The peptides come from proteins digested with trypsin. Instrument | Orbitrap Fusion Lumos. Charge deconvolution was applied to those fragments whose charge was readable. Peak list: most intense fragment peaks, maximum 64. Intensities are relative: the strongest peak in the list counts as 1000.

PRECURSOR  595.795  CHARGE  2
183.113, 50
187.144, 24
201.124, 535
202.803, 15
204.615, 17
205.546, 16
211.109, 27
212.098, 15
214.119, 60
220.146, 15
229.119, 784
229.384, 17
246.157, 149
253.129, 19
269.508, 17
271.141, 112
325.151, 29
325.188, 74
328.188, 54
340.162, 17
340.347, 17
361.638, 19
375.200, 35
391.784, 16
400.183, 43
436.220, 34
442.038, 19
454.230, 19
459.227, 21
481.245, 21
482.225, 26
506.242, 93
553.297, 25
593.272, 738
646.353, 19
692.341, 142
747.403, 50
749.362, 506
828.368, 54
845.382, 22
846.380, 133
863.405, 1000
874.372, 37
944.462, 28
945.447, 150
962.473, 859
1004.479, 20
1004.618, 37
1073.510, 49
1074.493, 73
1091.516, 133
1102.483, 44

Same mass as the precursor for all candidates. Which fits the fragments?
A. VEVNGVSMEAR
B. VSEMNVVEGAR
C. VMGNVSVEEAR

Answer: A

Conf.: 99%
Explained peaks: a2 (201.124) | b2-H2O (211.109) | int VN (214.119) | b2 (229.119) | y2 (246.157) | int VNG (271.141) | b3 (328.188) | y3 (375.200) | int EVNG (400.183) | b5-H2O (481.245) | b5-NH3 (482.225) | y4 (506.242) | y5 (593.272) | y6 (692.341) | y7 (749.362) | y8-NH3 (846.380) | y8 (863.405) | y9-H2O (944.462) | y9 (962.473) | y10-H2O (1073.510) | y10-NH3 (1074.493) | y10 (1091.516)